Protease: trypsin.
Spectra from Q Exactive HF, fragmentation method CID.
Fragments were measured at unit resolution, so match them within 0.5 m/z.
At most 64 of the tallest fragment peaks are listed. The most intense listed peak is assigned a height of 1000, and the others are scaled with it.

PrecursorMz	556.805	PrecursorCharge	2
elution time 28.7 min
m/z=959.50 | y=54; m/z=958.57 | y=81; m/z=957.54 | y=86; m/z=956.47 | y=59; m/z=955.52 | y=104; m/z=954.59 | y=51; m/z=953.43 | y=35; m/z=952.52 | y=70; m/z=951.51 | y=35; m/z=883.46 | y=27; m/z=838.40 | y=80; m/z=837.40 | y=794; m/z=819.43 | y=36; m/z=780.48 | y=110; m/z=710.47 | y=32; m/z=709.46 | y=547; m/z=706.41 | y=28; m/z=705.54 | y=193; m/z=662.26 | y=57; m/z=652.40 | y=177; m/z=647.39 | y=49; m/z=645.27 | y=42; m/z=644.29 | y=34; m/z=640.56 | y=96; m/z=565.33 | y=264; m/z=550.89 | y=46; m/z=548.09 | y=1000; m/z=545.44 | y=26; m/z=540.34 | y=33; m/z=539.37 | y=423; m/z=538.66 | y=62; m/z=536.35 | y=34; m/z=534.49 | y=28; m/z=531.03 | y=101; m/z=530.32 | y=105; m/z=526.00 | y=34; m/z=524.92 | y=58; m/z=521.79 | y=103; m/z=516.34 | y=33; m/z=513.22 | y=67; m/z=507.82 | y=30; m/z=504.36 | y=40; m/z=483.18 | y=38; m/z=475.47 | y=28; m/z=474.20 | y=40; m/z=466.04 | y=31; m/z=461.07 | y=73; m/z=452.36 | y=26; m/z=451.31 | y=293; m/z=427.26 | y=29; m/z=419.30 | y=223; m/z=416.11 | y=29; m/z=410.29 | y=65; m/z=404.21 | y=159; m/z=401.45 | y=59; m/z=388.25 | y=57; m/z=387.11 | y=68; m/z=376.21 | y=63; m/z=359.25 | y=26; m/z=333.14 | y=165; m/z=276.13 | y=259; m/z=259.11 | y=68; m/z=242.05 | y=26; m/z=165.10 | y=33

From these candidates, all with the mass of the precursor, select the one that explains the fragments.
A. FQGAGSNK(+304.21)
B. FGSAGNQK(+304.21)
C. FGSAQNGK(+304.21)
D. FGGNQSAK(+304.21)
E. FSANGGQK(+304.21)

A; FQGAGSNK(+304.21).

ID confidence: confident
Peak annotations: 259.11 (b2-NH3) | 276.13 (b2) | 333.14 (b3) | 376.21 (a4) | 387.11 (b4-NH3) | 404.21 (b4) | 419.30 (y6^2) | 451.31 (y1) | 452.36 (y1 13C) | 530.32 (b6-H2O) | 548.09 (precursor-H2O^2) | 565.33 (y2) | 644.29 (b7-H2O) | 645.27 (b7-NH3) | 652.40 (y3) | 662.26 (b7) | 709.46 (y4) | 710.47 (y4 13C) | 780.48 (y5) | 819.43 (y6-H2O) | 837.40 (y6) | 838.40 (y6 13C)